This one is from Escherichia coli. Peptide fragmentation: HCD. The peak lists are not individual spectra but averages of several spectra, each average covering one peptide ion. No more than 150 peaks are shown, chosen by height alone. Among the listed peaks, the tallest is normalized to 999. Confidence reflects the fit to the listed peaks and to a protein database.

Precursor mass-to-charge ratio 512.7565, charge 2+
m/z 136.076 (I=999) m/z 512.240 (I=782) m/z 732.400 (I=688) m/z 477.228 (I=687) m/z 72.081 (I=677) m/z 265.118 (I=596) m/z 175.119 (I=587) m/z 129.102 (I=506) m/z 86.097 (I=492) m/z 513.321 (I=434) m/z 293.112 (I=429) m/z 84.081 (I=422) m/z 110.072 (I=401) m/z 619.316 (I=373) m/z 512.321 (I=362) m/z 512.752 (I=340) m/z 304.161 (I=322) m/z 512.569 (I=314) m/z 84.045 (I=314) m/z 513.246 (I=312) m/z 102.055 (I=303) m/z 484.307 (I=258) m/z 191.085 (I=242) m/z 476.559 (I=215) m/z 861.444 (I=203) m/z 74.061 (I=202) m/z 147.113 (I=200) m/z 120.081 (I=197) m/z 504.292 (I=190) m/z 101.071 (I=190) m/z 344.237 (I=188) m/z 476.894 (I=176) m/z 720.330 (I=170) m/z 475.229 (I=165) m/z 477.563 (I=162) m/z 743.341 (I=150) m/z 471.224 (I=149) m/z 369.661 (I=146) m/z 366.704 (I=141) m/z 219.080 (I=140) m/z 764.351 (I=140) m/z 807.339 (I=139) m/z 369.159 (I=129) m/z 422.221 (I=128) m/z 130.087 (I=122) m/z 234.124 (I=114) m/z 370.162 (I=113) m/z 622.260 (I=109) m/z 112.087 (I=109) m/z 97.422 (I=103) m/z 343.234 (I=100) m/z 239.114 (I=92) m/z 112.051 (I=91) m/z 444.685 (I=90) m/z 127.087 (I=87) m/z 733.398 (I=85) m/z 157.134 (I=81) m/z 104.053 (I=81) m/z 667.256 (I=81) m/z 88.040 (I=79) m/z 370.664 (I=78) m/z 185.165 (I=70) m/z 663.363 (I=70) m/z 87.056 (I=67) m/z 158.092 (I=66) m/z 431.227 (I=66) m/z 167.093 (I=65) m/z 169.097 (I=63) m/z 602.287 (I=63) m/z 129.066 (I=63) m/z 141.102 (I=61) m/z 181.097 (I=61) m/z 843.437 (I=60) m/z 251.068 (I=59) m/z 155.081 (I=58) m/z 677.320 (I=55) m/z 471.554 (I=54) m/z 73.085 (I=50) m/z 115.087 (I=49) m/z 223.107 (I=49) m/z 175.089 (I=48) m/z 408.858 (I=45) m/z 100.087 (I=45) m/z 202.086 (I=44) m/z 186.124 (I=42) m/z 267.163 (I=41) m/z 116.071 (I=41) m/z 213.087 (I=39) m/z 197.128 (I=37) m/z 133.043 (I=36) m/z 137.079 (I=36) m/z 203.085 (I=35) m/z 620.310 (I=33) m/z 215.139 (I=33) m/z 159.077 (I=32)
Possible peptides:
#1 YEIDNSKR | 99%
Mods: none | Formula: C43H69N13O16 | Source protein: DNA polymerase III subunit epsilon (dnaQ, P03007) | Position in protein: 152-159 | Order not fixed by the main ion series: N5-K7
Ion assignments: 175.119: y1, 504.292: y4, 619.316: y5, 732.400: y6, 366.704: y6 2+, 861.444: y7, 431.227: y7 2+, 293.112: b2, 158.092: y1-NH3, 602.287: y5-NH3, 843.437: y7-H2O, 422.221: y7-H2O 2+, 265.118: a2, 512.752: p 2+, 84.045: imm. E-H2O, 84.081: imm. K-NH3, 86.097: imm. L/I, 87.056: imm. N, 88.040: imm. D, 102.055: imm. E, 112.087: imm. R-NH3, 136.076: imm. Y, 137.079: imm. Y isotope, 513.246: p 2+ isotope, 620.310: y5 isotope, 733.398: y6 isotope